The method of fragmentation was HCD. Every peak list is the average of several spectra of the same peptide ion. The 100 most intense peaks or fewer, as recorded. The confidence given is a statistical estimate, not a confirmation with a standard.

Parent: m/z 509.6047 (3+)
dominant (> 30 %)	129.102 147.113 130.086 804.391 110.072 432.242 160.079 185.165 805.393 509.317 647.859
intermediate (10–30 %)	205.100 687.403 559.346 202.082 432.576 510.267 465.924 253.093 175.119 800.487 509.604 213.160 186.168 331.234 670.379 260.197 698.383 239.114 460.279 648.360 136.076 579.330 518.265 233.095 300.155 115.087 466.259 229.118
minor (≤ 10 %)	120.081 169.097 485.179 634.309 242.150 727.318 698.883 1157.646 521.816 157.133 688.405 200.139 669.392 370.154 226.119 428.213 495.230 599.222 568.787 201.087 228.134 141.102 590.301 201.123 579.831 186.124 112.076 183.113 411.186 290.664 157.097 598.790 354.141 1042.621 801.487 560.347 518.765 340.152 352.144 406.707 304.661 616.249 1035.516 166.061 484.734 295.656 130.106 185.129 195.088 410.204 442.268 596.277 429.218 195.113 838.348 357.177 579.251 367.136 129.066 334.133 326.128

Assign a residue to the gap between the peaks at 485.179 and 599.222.
The gap amounts to 114.043; the matching residue is asparagine (N) at residue mass 114.043.

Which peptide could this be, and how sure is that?
MTHDNKLQVEAIK
Chance of being right: 99%

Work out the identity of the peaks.
y1-H2O 129.102
y1 147.113
y1-NH3 130.086
immonium H 110.072
y11+++ 432.242
y11++ 647.859
a2 205.100
y6 687.403
y5 559.346
y11+++ isotope 432.576
y12+++ 465.924
int HD 253.093
y7 800.487
prec+++ 509.604
y3 331.234
y6-NH3 670.379
y2 260.197
y12++ 698.383
int TH 239.114
y4 460.279
y11++ isotope 648.360
y10++ 579.330
b2 233.095
int VEA 300.155
y12+++ isotope 466.259
int VE 229.118
b4 485.179
b11++ 634.309
int LQ 242.150
b6 727.318
y12++ isotope 698.883
y10 1157.646
y9++ 521.816
int AI-CO 157.133
y6 isotope 688.405
int QV-CO 200.139
y6-H2O 669.392
b3 370.154
int QVEA 428.213
int HDNK 495.230
b5 599.222
int EA 201.087
int QV 228.134
int VE-CO 201.123
y10++ isotope 579.831
b10++ 598.790
int THD 354.141
y9 1042.621
y7 isotope 801.487
y5 isotope 560.347
b3-H2O 352.144
b8++ 484.734
y1-H2O isotope 130.106
int AI 185.129
y4-H2O 442.268
int QVEA isotope 429.218
int QVE 357.177
int HDN 367.136